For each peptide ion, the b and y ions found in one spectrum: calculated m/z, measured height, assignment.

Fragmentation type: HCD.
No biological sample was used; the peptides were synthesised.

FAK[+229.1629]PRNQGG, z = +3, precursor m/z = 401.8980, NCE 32
-----
    133.061=0.110 "y2"
    219.113=0.230 "b2"
    288.689=0.050 "b3++"
    472.287=0.070 "b6++"
    493.291=0.470 "y7++"
    528.809=0.320 "y8++"
    531.263=0.070 "y5"
    536.317=0.090 "b7++"
    576.371=0.080 "b3"
    628.316=1.000 "y6"
-----

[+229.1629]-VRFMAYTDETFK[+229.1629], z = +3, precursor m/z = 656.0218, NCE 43
-----
    243.174=0.250 "b2++"
    262.176=0.030 "y2++"
    316.708=0.080 "b3++"
    329.239=0.170 "b1"
    376.276=1.000 "y1"
    382.228=0.100 "b4++"
    417.747=0.150 "b5++"
    485.340=0.060 "b2"
    499.278=0.080 "b6++"
    523.344=0.490 "y2"
    549.802=0.060 "b7++"
    607.315=0.620 "b8++"
    624.392=0.330 "y3"
    671.837=0.090 "b9++"
    753.434=0.190 "y4"
    763.449=0.070 "b4"
    834.486=0.110 "b5"
    868.461=0.100 "y5"
    997.549=0.030 "b6"
    1213.624=0.130 "b8"
-----

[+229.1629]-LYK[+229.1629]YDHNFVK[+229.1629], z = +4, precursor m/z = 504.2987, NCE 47
-----
    343.254=0.190 "b1"
    376.276=0.790 "y1"
    426.913=0.050 "b6+++"
    432.291=0.280 "b3++"
    464.927=0.020 "b7+++"
    475.344=0.340 "y2"
    506.318=0.090 "b2"
    513.823=0.090 "b4++"
    571.337=1.000 "b5++"
    622.413=0.100 "y3"
    639.866=0.040 "b6++"
    736.456=0.030 "y4"
    988.541=0.020 "y6"
-----

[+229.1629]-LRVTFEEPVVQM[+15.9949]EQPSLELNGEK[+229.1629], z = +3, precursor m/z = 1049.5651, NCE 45
-----
    343.254=0.170 "b1"
    376.276=0.600 "y1"
    423.774=0.040 "b5++"
    488.295=0.300 "b6++"
    499.355=0.100 "b2"
    505.318=0.150 "y2"
    552.816=0.480 "b7++"
    562.340=0.440 "y3"
    601.343=1.000 "b8++"
    650.877=0.350 "b9++"
    676.383=0.340 "y4"
    700.411=0.100 "b10++"
    764.440=0.060 "b11++"
    789.467=0.310 "y5"
    846.540=0.100 "b5"
    918.509=0.160 "y6"
    975.582=0.350 "b6"
    1031.593=0.070 "y7"
    1104.625=0.480 "b7"
    1118.625=0.080 "y8"
    1201.678=0.060 "b8"
    1215.678=0.190 "y9"
    1300.746=0.170 "b9"
    1399.815=0.050 "b10"
    1527.873=0.050 "b11"
-----

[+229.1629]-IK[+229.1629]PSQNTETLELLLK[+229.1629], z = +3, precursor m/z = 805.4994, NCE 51
-----
    343.254=0.660 "b1"
    350.760=0.350 "b2++"
    376.276=1.000 "y1"
    399.286=0.020 "b3++"
    442.802=0.190 "b4++"
    489.360=0.670 "y2"
    506.831=0.360 "b5++"
    563.853=0.580 "b6++"
    602.444=0.290 "y3"
    614.377=0.200 "b7++"
    678.898=0.310 "b8++"
    700.512=0.390 "b2"
    715.528=0.120 "y4"
    729.422=0.080 "b9++"
    844.570=0.040 "y5"
    884.597=0.050 "b4"
    1012.656=0.050 "b5"
    1356.789=0.020 "b8"
-----

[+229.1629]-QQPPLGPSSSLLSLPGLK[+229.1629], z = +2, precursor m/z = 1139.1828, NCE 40
-----
    358.229=0.530 "b1"
    376.276=0.250 "y1"
    486.287=0.690 "b2"
    489.360=0.060 "y2"
    546.381=0.050 "y3"
    583.340=0.090 "b3"
    643.434=1.000 "y4"
    680.393=0.020 "b4"
    756.518=0.140 "y5"
    793.477=0.160 "b5"
    843.550=0.150 "y6"
    850.498=0.130 "b6"
    896.543=0.130 "y16++"
    1034.583=0.020 "b8"
    1069.718=0.020 "y8"
    1156.750=0.020 "y9"
    1208.647=0.030 "b10"
    1243.782=0.020 "y10"
    1321.731=0.040 "b11"
    1427.867=0.020 "y12"
    1434.815=0.040 "b12"
    1484.889=0.040 "y13"
    1521.847=0.030 "b13"
    1634.932=0.030 "b14"
    1695.025=0.020 "y15"
    1792.078=0.050 "y16"
-----

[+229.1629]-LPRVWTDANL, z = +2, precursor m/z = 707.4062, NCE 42
-----
    132.102=0.040 "y1"
    159.095=0.370 "W immonium"
    246.145=0.050 "y2"
    343.254=0.480 "b1"
    440.307=0.010 "b2"
    441.282=0.030 "b5++"
    491.805=0.040 "b6++"
    549.319=1.000 "b7++"
    584.837=0.090 "b8++"
    596.408=0.040 "b3"
    641.859=0.130 "b9++"
    695.477=0.010 "b4"
    1071.558=0.150 "y9"
    1097.630=0.180 "b7"
    1168.668=0.030 "b8"
-----

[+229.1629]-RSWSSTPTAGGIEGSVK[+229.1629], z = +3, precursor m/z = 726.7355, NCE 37
-----
    237.155=0.010 "b2++"
    330.195=0.020 "b3++"
    373.711=0.020 "b4++"
    376.276=0.910 "y1"
    386.271=0.060 "b1"
    417.227=0.120 "b5++"
    467.751=0.200 "b6++"
    475.344=0.310 "y2"
    516.277=0.070 "b7++"
    562.376=0.250 "y3"
    566.801=0.440 "b8++"
    602.320=0.290 "b9++"
    619.398=1.000 "y4"
    622.856=0.040 "y11++"
    630.830=0.390 "b10++"
    659.341=0.990 "b11++"
    715.883=0.130 "b12++"
    746.415=0.040 "b4"
    748.440=0.870 "y5"
    780.404=0.160 "b13++"
    808.915=0.050 "b14++"
    833.447=0.070 "b5"
    852.431=0.050 "b15++"
    861.524=0.110 "y6"
    918.546=0.170 "y7"
    975.567=0.360 "y8"
    1046.604=0.130 "y9"
    1132.595=0.070 "b8"
    1147.652=0.060 "y10"
    1203.632=0.050 "b9"
    1244.705=0.070 "y11"
    1260.653=0.060 "b10"
    1317.675=0.270 "b11"
-----

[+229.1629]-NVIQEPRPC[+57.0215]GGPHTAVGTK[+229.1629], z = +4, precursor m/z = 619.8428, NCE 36
-----
    376.276=0.200 "y1"
    443.282=0.100 "b2"
    477.323=0.100 "y2"
    534.345=0.760 "y3"
    556.366=0.040 "b3"
    557.958=0.250 "b13+++"
    591.640=0.280 "b14+++"
    633.413=0.370 "y4"
    648.342=0.040 "b16+++"
    684.424=0.040 "b4"
    704.450=0.300 "y5"
    705.872=0.040 "y12++"
    719.377=1.000 "b11++"
    767.904=0.100 "b12++"
    805.498=0.180 "y6"
    813.467=0.230 "b5"
    836.433=0.120 "b13++"
-----

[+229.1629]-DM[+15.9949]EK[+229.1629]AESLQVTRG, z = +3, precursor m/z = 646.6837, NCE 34
-----
    232.140=0.143 "y2"
    333.188=0.214 "y3"
    345.197=1.000 "b1"
    432.257=0.143 "y4"
    489.770=0.214 "b4++"
    525.289=0.214 "b5++"
    560.315=0.214 "y5"
    589.810=0.428 "b6++"
    633.326=0.357 "b7++"
    659.388=0.857 "y10++"
    673.399=0.286 "y6"
    689.868=0.428 "b8++"
    723.909=0.571 "y11++"
    753.897=0.714 "b9++"
    760.431=0.643 "y7"
    797.427=0.286 "y12++"
    803.432=0.143 "b10++"
    889.474=0.214 "y8"
    960.511=0.286 "y9"
-----

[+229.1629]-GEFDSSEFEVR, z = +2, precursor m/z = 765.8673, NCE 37
-----
    175.119=0.770 "y1"
    274.187=1.000 "y2"
    287.192=0.150 "b1"
    403.230=0.050 "y3"
    416.234=0.310 "b2"
    550.298=0.310 "y4"
    563.303=0.130 "b3"
    678.330=0.690 "b4"
    679.341=0.140 "y5"
    765.362=0.210 "b5"
    766.373=0.890 "y6"
    852.394=0.240 "b6"
    853.405=0.780 "y7"
    968.432=0.090 "y8"
    981.436=0.630 "b7"
    1115.500=0.150 "y9"
    1128.505=0.190 "b8"
    1244.543=0.040 "y10"
    1257.547=0.250 "b9"
-----